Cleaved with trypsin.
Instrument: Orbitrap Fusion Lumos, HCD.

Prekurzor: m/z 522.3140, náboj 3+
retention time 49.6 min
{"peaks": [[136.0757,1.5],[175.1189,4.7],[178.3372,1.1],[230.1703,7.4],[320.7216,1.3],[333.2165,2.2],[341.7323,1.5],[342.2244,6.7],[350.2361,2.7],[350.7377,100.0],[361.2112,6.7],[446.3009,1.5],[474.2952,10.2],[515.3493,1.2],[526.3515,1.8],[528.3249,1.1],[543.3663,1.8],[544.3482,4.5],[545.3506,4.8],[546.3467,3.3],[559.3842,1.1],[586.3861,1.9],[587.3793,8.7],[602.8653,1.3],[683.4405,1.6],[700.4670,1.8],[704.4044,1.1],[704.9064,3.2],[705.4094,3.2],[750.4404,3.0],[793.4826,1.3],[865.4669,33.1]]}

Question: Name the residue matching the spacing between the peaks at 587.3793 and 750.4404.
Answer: They sit 163.0611 apart, and that matches tyrosine (Y) (residue mass 163.0633).

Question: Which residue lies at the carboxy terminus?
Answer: Arginine, i.e. R.

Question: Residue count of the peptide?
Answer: It contains 9 residues.

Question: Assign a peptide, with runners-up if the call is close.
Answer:
  [TMT6plex]-MLIYDPAK[TMT6plex]R (confidence 99%)

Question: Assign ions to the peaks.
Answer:
136.08 → Imm-Y
175.12 → y1
230.17 → tag ion
333.22 → a1
342.22 → y4-NH3 2+
350.74 → y4 2+
361.21 → b1
446.30 → a2
474.30 → b2
515.35 → y2-NH3
526.35 → internal PAK[TMT6plex]
559.38 → a3
586.39 → y3-NH3
587.38 → b3
602.87 → y8 2+
683.44 → y4-NH3
700.47 → y4
750.44 → b4
865.47 → b5

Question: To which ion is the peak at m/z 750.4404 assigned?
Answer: The signal at m/z 750.4404 corresponds to b4, namely the first 4 residues (MLIY), charge 1+.

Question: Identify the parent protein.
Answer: Cyclin-dependent kinase 1 (CDK1, P06493), residues 267 to 275.

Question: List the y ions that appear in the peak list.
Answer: y1, y4 and y8.

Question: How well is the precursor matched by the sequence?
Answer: Theory gives m/z 522.3144; the error is then -0.7 ppm.